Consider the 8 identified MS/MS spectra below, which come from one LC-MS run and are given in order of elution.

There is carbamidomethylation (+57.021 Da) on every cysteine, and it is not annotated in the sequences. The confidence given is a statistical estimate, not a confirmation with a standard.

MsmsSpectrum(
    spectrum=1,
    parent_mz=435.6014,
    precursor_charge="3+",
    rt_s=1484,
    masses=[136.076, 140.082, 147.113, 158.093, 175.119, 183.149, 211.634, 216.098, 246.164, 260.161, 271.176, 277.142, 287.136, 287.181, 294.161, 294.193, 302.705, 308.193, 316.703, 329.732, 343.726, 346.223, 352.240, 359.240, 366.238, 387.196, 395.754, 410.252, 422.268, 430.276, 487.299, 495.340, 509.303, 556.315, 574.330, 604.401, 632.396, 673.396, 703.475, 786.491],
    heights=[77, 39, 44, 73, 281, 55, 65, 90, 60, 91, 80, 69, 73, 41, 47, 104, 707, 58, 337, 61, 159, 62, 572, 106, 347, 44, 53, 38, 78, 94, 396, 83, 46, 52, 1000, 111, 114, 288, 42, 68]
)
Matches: {"HRKPLVSGAALR": "confident, 99%"}
Backbone bonds with an ion: 9 of 11
Order not fixed by the main ion series: H1-K3
Annotated peaks: y1 (175.119); y3 (359.240); y4 (430.276); y5 (487.299); y6 (574.330); y7 (673.396); b3++ (211.634); b4++ (260.161); b5 (632.396); b5++ (316.703); b6++ (366.238); b10++ (509.303); y1-NH3 (158.093); y2-NH3 (271.176); y6-H2O (556.315); b2-NH3 (277.142); b5-NH3++ (308.193); a5 (604.401); internal SGA (216.098); internal SGAA (287.136); internal RKPL (495.340)

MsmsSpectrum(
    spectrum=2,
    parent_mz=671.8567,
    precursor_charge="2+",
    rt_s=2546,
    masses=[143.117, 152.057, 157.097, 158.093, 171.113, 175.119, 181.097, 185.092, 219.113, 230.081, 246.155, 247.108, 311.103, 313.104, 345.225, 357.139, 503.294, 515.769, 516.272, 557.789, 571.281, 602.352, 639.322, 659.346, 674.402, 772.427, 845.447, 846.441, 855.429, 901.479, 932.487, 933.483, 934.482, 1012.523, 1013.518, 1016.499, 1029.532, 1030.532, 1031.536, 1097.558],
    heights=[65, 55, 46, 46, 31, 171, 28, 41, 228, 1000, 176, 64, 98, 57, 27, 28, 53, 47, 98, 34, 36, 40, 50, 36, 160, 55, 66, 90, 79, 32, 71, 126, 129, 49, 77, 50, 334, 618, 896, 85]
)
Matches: {"AVRDELGNIEAR": "confident, 99%"}
Backbone bonds with an ion: 8 of 11
Order not fixed by the main ion series: A1-V2, G7-N8, I9-E10
Annotated peaks: y1 (175.119); y2 (246.155); y6 (659.346); y7 (772.427); y8 (901.479); y9 (1016.499); b2 (171.113); b5 (571.281); b8 (855.429); b10 (1097.558); y1-NH3 (158.093); a2 (143.117)

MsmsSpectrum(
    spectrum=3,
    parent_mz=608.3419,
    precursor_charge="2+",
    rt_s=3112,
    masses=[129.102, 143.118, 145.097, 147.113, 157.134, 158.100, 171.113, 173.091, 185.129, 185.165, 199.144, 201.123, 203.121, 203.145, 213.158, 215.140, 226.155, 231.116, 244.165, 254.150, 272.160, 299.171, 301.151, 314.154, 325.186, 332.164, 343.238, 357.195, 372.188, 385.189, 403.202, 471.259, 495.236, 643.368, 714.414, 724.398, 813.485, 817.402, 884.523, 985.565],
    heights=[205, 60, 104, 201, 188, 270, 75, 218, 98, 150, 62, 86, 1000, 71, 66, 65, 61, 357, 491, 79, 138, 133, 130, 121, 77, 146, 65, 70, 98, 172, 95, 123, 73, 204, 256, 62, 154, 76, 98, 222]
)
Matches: {"MVTAVATAQVPK": "confident, 99%"}
Backbone bonds with an ion: 8 of 11
Order not fixed by the main ion series: M1-V2, T7-Q9
Annotated peaks: y1 (147.113); y2 (244.165); y3 (343.238); y6 (643.368); y7 (714.414); y8 (813.485); y9 (884.523); y10 (985.565); b2 (231.116); b3 (332.164); b4 (403.202); y1-H2O (129.102); y2-H2O (226.155); b3-H2O (314.154); b4-H2O (385.189); a2 (203.121); internal AV-CO (143.118); internal TA-CO (145.097); internal AV (171.113); internal TA (173.091); internal VT (201.123); internal VTA-H2O (254.150); internal VTA (272.160); internal AQV (299.171); internal TAQ (301.151); internal QVP (325.186); internal ATAQ (372.188)

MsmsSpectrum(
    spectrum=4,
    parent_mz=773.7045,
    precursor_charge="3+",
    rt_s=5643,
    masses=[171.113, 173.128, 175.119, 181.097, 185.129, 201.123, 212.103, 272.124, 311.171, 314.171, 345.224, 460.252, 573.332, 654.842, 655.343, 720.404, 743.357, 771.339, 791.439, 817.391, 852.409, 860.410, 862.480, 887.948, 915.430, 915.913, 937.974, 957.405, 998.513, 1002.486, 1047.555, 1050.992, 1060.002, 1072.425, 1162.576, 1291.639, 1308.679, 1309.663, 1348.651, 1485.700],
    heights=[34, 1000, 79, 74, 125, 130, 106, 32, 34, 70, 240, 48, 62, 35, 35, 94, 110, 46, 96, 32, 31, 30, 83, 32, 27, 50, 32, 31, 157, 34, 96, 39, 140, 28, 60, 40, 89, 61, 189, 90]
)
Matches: {"TVDGVQSFHGEDGQAAFLDGLR": "confident, 99%"}
Backbone bonds with an ion: 15 of 21
Order not fixed by the main ion series: T1-V2, G4-Q6, S7-F8, G13-Q14, G20-L21
Annotated peaks: y1 (175.119); y3 (345.224); y4 (460.252); y5 (573.332); y6 (720.404); y7 (791.439); y8 (862.480); y10 (1047.555); y11 (1162.576); y12 (1291.639); y13 (1348.651); y14 (1485.700); y14++ (743.357); y16++ (860.410); y19++ (1002.486); y20++ (1060.002); b2 (201.123); y17-H2O++ (915.430); y17-NH3++ (915.913); y20-H2O++ (1050.992); a2 (173.128); internal GL (171.113); internal VDG (272.124)

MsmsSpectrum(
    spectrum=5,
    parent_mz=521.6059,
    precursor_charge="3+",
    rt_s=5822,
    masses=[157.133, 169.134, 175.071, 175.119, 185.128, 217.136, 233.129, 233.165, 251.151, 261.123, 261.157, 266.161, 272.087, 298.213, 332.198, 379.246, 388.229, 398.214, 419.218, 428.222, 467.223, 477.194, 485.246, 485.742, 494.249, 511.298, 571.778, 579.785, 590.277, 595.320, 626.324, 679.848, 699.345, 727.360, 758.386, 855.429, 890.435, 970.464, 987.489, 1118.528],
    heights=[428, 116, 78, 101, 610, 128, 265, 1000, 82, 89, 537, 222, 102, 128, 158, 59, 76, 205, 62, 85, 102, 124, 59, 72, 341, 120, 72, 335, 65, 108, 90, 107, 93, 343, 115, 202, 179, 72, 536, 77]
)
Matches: {"FLALMPYTDLHKN": "confident, 99%"}
Backbone bonds with an ion: 8 of 12
Order not fixed by the main ion series: F1-L2, Y7-T8, H11-N13
Annotated peaks: y3 (398.214); y4 (511.298); y5 (626.324); y7 (890.435); y8 (987.489); y8++ (494.249); y9 (1118.528); b2 (261.157); b3 (332.198); y8-NH3 (970.464); y8-H2O++ (485.246); a2 (233.165); internal LA-CO (157.133); internal LA (185.128); internal PY-CO (233.129); internal LH (251.151); internal PY (261.123); internal HK (266.161); internal LAL (298.213); internal LHK (379.246); internal TDLH (467.223); internal PYTD (477.194); internal PYTDL (590.277)

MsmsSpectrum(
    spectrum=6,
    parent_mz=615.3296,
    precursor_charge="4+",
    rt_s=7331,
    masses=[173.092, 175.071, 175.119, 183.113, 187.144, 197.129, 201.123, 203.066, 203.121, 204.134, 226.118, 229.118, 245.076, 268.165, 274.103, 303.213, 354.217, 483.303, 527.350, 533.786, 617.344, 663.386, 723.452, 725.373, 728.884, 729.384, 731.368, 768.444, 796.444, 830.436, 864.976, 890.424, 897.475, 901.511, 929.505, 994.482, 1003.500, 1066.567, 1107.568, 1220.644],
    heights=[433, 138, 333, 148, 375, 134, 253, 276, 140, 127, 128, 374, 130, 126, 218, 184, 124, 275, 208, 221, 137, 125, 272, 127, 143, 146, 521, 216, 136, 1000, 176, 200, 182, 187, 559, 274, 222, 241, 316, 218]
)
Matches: {"ATLDETVHADLLLHVVDASSPVR": "fairly confident, 90%"}
Backbone bonds with an ion: 8 of 22
Order not fixed by the main ion series: A1-T2, L3-V7, A9-L13, D17-V22
Annotated peaks: y1 (175.119); y7 (731.368); y8 (830.436); y9 (929.505); y10 (1066.567); y10++ (533.786); y15++ (796.444); y16++ (864.976); b2 (173.092); y3-NH3 (354.217); b3-H2O (268.165); internal DAS (274.103)

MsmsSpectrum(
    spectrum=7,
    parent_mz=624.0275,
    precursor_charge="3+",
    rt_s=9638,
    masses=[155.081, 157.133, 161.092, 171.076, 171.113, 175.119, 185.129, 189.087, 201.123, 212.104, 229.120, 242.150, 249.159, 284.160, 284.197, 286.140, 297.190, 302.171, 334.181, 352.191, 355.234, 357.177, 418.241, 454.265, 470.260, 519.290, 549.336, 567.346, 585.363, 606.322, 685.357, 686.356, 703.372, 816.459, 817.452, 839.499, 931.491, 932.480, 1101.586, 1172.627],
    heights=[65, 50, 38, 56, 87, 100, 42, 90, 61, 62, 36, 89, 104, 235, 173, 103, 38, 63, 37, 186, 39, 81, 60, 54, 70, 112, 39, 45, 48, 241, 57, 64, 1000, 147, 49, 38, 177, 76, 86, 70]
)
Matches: {"STLLGLLAGLDLPSTGSVR": "confident, 99%"}
Backbone bonds with an ion: 12 of 18
Order not fixed by the main ion series: S1-T2, L4-L6, G9-L10, G16-V18
Annotated peaks: y1 (175.119); y4 (418.241); y5 (519.290); y6 (606.322); y7 (703.372); y7++ (352.191); y8 (816.459); y9 (931.491); y11 (1101.586); y12 (1172.627); b2 (189.087); b3 (302.171); b6 (585.363); y7-H2O (685.357); b2-H2O (171.076); b3-H2O (284.160); b5-H2O (454.265); b6-H2O (567.346); a2 (161.092); internal LA-CO (157.133); internal LG (171.113); internal LA (185.129); internal LD-CO (201.123); internal LD (229.120); internal LAG (242.150); internal LLG (284.197); internal GLD (286.140); internal GLLA (355.234); internal AGLD (357.177)

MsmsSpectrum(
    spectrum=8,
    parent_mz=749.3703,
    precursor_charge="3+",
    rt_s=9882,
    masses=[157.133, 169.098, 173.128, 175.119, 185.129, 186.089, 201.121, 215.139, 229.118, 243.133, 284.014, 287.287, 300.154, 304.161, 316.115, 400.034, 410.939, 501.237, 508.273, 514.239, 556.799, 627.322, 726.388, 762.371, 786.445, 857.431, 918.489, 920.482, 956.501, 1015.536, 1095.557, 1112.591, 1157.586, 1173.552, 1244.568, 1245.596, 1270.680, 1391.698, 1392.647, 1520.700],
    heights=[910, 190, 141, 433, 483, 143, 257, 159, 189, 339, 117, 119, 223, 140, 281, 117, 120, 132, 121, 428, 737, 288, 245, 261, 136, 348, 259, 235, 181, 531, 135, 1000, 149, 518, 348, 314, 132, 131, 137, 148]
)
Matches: {"ALEDALLEFAGCVMVISHDR": "fairly confident, 90%"}
Backbone bonds with an ion: 8 of 19
Order not fixed by the main ion series: A1-L2, E3-A10, G11-C12, S17-D19
Annotated peaks: y1 (175.119); y4 (514.239); y5 (627.322); y6 (726.388); y7 (857.431); y8 (956.501); y10 (1173.552); b2 (185.129); b14 (1520.700); a2 (157.133); internal DAL (300.154); internal EDA (316.115)

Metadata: Sample species: Cupriavidus metallidurans CH34. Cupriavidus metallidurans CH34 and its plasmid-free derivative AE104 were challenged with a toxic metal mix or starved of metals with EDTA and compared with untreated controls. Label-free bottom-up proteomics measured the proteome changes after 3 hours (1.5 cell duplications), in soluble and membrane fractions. Ultrasonication, ultracentrifugation into soluble and membrane fractions, SP3 digestion with trypsin/Lys-C, C18 cleanup; 180 min nanoLC gradient, Orbitrap Exploris 480 with FAIMS, label-free. Sample details: medium: Tris-buffered mineral salt medium with sodium gluconate. Digestion protease: trypsin. Instrument: Orbitrap Exploris 480 (fragmentation by HCD).